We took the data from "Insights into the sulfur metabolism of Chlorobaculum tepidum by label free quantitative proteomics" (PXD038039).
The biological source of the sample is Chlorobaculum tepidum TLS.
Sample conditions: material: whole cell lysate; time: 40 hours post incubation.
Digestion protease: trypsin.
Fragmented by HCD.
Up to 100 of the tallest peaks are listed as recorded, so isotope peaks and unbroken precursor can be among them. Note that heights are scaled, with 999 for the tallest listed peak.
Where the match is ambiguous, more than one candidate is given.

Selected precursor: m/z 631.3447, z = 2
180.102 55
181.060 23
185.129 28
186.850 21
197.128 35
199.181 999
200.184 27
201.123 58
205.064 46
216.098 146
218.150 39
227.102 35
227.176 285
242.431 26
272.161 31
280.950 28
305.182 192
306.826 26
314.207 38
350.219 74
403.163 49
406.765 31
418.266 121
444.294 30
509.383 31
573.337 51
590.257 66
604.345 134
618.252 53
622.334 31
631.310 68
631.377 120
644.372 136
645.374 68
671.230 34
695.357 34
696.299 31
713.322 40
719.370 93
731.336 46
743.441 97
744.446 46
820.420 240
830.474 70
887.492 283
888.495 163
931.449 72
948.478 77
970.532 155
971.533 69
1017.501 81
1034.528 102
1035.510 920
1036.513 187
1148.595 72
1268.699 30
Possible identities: {"LISQTDWLSAK": 0.99}
Calculated monoisotopic mass: 1260.6714 Da | Error: +2.7 ppm | Matched intensity: 63% | Measured neutral mass: 1260.675 Da
Annotation: {"199.181": "a2", "200.184": "a2 M+1", "201.123": "y2-NH3", "216.098": "int(SQ)", "218.150": "y2", "227.176": "b2", "272.161": "int(LSA)", "305.182": "y3", "314.207": "b3", "403.163": "int(TDW)", "418.266": "y4", "604.345": "y5", "622.334": "precursor-H2O^2", "719.370": "y6", "820.420": "y7", "931.449": "y8-NH3", "948.478": "y8", "1017.501": "y9-H2O", "1035.510": "y9", "1036.513": "y9 M+1", "1148.595": "y10"}